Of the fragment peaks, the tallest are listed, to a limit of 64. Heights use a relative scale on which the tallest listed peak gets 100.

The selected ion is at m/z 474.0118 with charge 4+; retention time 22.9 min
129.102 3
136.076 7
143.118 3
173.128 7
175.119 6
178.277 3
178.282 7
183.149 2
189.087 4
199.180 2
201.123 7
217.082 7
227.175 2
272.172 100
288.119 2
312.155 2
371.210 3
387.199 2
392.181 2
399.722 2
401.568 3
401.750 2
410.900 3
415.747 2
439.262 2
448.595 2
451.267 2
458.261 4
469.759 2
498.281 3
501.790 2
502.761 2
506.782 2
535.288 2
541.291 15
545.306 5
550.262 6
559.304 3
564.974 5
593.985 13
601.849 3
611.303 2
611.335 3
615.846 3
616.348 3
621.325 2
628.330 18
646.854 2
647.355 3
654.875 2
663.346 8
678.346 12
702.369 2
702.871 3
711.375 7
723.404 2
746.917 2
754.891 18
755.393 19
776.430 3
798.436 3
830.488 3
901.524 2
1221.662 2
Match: LSEAPSHGKPIILYDPR - very strong, 99%
Chemical formula: C86H137N23O25; Mass error: +1.3 ppm; Share of listed intensity explained: 59%; Bonds covered: 11 of 16; Residues whose order the peaks leave open: E3-A4, P5-S6, H7-P10
Annotated peaks:
mz,ion
272.17,y2+
541.29,b15+++
593.99,y16+++
663.35,y5+
201.12,b2+
173.13,a2+
136.08,imm. Y
217.08,internal SE
550.26,y4+
175.12,y1+
564.97,y15+++
189.09,internal SE-CO
559.30,b11++
498.28,y13+++
615.85,b12++
616.35,b12++ iso1
776.43,y6+
410.90,b12+++
448.60,b13+++
288.12,internal SEA
746.92,y13++
469.76,p-NH3++++
199.18,internal II-CO
312.16,b3-H2O+
392.18,internal LYD
387.20,y3+
654.88,y11++
502.76,b10++
227.18,internal II

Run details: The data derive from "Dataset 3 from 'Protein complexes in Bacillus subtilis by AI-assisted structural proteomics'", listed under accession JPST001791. Source organism: Bacillus subtilis subsp. subtilis str. 168. Digested with trypsin. Which instrument? Orbitrap Fusion Lumos.